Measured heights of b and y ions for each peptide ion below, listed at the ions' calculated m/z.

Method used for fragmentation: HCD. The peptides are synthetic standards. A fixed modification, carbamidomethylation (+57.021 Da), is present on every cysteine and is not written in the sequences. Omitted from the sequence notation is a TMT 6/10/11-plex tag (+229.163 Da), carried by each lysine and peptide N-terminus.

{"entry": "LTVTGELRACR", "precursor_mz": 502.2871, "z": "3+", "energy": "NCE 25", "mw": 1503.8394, "ions": [[175.119, 8, "y(1)"], [335.150, 1, "y(2)"], [338.190, 100, "y(5)^2+"], [343.254, 4, "b(1)"], [406.187, 6, "y(3)"], [431.222, 1, "y(7)^2+"], [444.302, 6, "b(2)"], [543.370, 10, "b(3)"], [550.337, 3, "b(8)^2+"], [581.803, 8, "y(10)^2+"], [585.856, 1, "b(9)^2+"], [644.418, 4, "b(4)"], [665.871, 8, "b(10)^2+"], [675.372, 23, "y(5)"], [701.440, 5, "b(5)"], [830.482, 34, "b(6)"]]}

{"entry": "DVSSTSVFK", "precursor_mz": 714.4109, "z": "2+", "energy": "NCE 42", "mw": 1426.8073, "ions": [[345.197, 100, "b(1)"], [376.276, 46, "y(1)"], [444.266, 26, "b(2)"], [523.344, 40, "y(2)"], [531.298, 20, "b(3)"], [618.330, 15, "b(4)"], [622.413, 12, "y(3)"], [709.445, 14, "y(4)"], [719.377, 14, "b(5)"], [806.409, 26, "b(6)"], [810.492, 9, "y(5)"], [897.524, 6, "y(6)"], [905.478, 11, "b(7)"], [984.556, 8, "y(7)"], [1052.546, 5, "b(8)"], [1083.625, 6, "y(8)"]]}

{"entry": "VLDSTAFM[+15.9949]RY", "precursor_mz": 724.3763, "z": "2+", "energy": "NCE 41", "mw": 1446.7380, "ions": [[182.081, 5, "y(1)"], [329.239, 70, "b(1)"], [338.182, 17, "y(2)"], [442.323, 24, "b(2)"], [557.350, 100, "b(3)"], [644.382, 27, "b(4)"], [745.429, 54, "b(5)"], [816.466, 69, "b(6)"], [963.535, 25, "b(7)"]]}

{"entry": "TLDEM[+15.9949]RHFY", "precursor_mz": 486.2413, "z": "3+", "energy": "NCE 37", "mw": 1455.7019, "ions": [[182.081, 24, "y(1)"], [311.658, 1, "y(4)^2+"], [329.150, 18, "y(2)"], [331.218, 32, "b(1)"], [444.302, 24, "b(2)"], [449.697, 2, "y(6)^2+"], [466.208, 5, "y(3)"], [496.258, 48, "b(6)^2+"], [559.329, 100, "b(3)"], [564.787, 20, "b(7)^2+"], [622.310, 6, "y(4)"], [638.321, 3, "b(8)^2+"], [688.371, 34, "b(4)"], [769.345, 1, "y(5)"], [835.407, 6, "b(5)"], [991.508, 4, "b(6)"]]}

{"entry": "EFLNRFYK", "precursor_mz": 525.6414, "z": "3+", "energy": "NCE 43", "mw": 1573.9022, "ions": [[359.213, 73, "b(1)"], [376.276, 100, "y(1)"], [421.758, 5, "y(4)^2+"], [445.258, 25, "b(5)^2+"], [478.779, 3, "y(5)^2+"], [506.281, 95, "b(2)"], [518.792, 5, "b(6)^2+"], [535.321, 5, "y(6)^2+"], [539.339, 74, "y(2)"], [608.856, 35, "y(7)^2+"], [619.365, 37, "b(3)"], [686.407, 37, "y(3)"], [733.408, 18, "b(4)"]]}

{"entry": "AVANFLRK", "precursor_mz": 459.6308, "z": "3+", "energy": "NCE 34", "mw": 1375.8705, "ions": [[266.692, 5, "y(2)^2+"], [301.207, 31, "b(1)"], [323.234, 10, "y(3)^2+"], [376.276, 100, "y(1)"], [396.768, 11, "y(4)^2+"], [400.276, 50, "b(2)"], [471.313, 48, "b(3)"], [489.308, 16, "y(6)^2+"], [501.308, 31, "b(7)^2+"], [532.377, 3, "y(2)"], [538.843, 33, "y(7)^2+"], [585.356, 88, "b(4)"], [732.424, 35, "b(5)"], [845.508, 6, "b(6)"], [977.609, 2, "y(6)"]]}

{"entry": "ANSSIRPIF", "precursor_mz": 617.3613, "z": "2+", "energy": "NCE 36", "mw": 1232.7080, "ions": [[166.086, 6, "y(1)"], [279.170, 6, "y(2)"], [301.207, 23, "b(1)"], [376.223, 23, "y(3)"], [415.250, 18, "b(2)"], [429.753, 100, "b(6)^2+"], [478.280, 13, "b(7)^2+"], [502.282, 18, "b(3)"], [532.324, 6, "y(4)"], [534.822, 35, "b(8)^2+"], [589.314, 91, "b(4)"], [645.408, 6, "y(5)"], [702.398, 48, "b(5)"], [732.440, 9, "y(6)"], [819.472, 19, "y(7)"], [858.500, 9, "b(6)"], [933.515, 40, "y(8)"]]}